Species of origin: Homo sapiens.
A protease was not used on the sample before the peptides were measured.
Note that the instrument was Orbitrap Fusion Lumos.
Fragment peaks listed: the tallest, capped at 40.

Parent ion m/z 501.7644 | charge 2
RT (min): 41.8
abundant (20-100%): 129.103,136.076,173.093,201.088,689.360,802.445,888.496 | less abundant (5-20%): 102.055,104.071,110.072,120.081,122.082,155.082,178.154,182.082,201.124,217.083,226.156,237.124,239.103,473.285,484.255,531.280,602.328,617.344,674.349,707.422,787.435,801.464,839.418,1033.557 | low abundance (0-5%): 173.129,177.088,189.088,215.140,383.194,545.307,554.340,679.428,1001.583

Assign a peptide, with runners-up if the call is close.
AEISENLRA
Estimated confidence: near certain

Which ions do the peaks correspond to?
y4 (473.285), y5 +E (602.328), y6 +S (689.360), y7 +I (802.445), b2 +AE (201.088), b4-H2O (383.194), a2 (173.093), internal-IS-CO (173.129), internal-SE-CO (189.088), internal-IS (201.124), internal-SE (217.083), E immonium (102.055)

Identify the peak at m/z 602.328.
Peak at m/z 602.328, assigned y5: the last 5 residues (ENLRA), charge 1+.